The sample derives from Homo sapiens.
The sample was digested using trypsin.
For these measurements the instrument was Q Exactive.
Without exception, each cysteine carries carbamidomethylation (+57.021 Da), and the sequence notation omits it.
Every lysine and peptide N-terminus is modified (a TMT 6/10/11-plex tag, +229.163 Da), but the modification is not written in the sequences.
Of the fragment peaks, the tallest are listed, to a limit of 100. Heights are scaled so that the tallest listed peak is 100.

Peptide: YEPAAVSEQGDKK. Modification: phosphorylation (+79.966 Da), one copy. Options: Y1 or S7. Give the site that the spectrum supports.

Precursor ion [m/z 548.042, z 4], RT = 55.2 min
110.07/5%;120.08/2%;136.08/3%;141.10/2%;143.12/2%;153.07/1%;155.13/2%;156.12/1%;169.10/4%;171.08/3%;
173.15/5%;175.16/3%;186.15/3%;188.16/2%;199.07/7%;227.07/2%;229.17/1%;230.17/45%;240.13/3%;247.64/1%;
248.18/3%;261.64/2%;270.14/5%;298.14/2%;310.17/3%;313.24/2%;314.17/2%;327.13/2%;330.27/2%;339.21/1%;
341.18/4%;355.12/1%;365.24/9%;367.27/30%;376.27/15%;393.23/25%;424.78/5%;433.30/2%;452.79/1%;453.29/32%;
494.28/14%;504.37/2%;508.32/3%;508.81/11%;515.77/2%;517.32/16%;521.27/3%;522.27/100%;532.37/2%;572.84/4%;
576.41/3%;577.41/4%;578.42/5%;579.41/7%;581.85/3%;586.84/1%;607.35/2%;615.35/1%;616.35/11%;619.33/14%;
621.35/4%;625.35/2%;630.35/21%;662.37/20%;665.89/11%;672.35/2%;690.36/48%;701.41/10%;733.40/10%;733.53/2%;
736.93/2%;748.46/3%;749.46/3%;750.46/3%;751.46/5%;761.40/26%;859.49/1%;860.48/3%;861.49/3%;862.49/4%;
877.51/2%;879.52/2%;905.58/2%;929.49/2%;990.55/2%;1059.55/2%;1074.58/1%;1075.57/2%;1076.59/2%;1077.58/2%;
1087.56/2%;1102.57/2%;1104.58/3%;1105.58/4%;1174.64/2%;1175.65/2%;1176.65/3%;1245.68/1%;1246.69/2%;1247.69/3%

Take b2 at 522.27, b4 at 690.36 and b5 at 761.40: this evidence fits S7 and not Y1. site: S7 | peptide: YEPAAVS(ph)EQGDKK.

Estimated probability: 0.99
Assignments:
136.08 → immonium Y
141.10 → int. PA-CO
169.10 → int. PA
230.17 → cleaved tag
240.13 → int. PAA
298.14 → int. EPA
365.24 → a1
367.27 → y2²⁺
376.27 → y1
393.23 → b1
424.78 → y3²⁺
453.29 → y4²⁺
494.28 → a2
508.32 → y5-H2O²⁺
508.81 → y5-NH3²⁺
517.32 → y5²⁺
522.27 → b2
572.84 → y6-H2O²⁺
581.85 → y6²⁺
616.35 → y7-H3PO4²⁺
619.33 → b3
662.37 → a4
665.89 → y8-H3PO4²⁺
672.35 → b4-H2O
690.36 → b4
701.41 → y9-H3PO4²⁺
733.40 → a5
733.53 → y2
736.93 → y10-H3PO4²⁺
761.40 → b5
905.58 → y4
929.49 → b7-H3PO4